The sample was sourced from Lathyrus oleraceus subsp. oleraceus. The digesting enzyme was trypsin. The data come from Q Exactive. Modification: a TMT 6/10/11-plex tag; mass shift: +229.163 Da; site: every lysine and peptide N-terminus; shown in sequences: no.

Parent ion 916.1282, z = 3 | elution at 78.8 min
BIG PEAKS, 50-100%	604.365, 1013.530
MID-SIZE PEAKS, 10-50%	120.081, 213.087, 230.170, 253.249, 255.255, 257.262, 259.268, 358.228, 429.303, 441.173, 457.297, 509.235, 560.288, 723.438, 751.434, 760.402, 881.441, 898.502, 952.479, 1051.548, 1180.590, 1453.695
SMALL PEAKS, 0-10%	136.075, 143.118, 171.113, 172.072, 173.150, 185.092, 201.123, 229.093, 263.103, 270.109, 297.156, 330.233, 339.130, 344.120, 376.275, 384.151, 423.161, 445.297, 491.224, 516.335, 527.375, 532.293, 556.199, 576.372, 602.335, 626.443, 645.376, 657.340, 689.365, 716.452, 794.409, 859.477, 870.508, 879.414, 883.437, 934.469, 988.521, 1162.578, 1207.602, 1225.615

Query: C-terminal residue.
Serine (S).

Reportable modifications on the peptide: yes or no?
No, nothing to report.

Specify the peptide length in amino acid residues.
Number of residues: 21.

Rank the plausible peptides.
QVFFFDPDGNGLEVASKEDSS
Probability: 99%

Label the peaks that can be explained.
- 794.409: y5
- 881.441: y6
- 952.479: y7
- 1051.548: y8
- 1180.590: y9
- 358.228: b1
- 457.297: b2
- 604.365: b3
- 751.434: b4
- 898.502: b5
- 1013.530: b6
- 1225.615: b8
- 1453.695: b11
- 934.469: y7-H2O
- 1162.578: y9-H2O
- 1207.602: b8-H2O
- 330.233: a1
- 429.303: a2
- 576.372: a3
- 723.438: a4
- 870.508: a5
- 143.118: int(GL-CO)
- 171.113: int(GL)
- 172.072: int(GN)
- 185.092: int(DP-CO)
- 213.087: int(DP)
- 229.093: int(GNG)
- 263.103: int(FD)
- 270.109: int(PDG)
- 344.120: int(DGNG)
- 384.151: int(PDGN)
- 441.173: int(PDGNG)
- 445.297: int(SK)
- 516.335: int(ASK)
- 602.335: int(KED)
- 645.376: int(ASKE)
- 689.365: int(SKED)
- 120.081: immonium F
- 230.170: intact tag

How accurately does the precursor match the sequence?
theoretical_mz=916.1253; error=+3.2 ppm.

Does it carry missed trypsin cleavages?
1 left uncut: after K17.